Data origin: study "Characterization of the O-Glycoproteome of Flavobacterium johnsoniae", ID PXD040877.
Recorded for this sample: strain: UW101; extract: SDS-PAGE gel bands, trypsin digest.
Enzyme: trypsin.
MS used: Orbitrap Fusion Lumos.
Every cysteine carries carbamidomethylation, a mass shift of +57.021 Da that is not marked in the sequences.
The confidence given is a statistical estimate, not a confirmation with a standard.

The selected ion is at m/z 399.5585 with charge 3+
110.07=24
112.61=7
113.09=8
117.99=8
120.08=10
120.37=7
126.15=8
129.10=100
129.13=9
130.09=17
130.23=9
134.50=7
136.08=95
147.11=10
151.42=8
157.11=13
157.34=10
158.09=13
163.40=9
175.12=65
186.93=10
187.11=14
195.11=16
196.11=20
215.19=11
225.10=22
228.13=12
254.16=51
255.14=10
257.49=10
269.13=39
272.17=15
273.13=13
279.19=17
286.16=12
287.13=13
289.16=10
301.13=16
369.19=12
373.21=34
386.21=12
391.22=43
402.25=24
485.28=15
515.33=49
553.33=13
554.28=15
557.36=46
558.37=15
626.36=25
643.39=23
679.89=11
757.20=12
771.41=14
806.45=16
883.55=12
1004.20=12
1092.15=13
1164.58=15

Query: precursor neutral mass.
Take the m/z, subtract 1.00728, multiply what remains by 3, and you get 1195.654 Da.

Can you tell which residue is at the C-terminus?
R, arginine.

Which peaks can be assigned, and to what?
175.12 = y1 | 289.16 = y2 | 402.25 = y3 | 515.33 = y4 | 643.39 = y5 | 806.45 = y6 | 254.16 = b2 | 391.22 = b3 | 196.11 = b3++ | 554.28 = b4 | 157.11 = y1-H2O | 158.09 = y1-NH3 | 626.36 = y5-NH3 | 373.21 = b3-H2O | 187.11 = b3-H2O++ | 269.13 = b4-NH3++ | 228.13 = int(LN) | 273.13 = int(HY-CO) | 301.13 = int(HY) | 110.07 = H immonium | 136.08 = Y immonium

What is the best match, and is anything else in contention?
RPHYQILNR, confident

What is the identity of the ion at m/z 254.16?
What appears at m/z 254.16 is b2, namely the first 2 residues (RP), charge 1+.

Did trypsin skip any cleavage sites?
Missed sites: 0.

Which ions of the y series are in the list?
y1, y2, y3, y4, y5 and y6.

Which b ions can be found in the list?
b2, b3 and b4.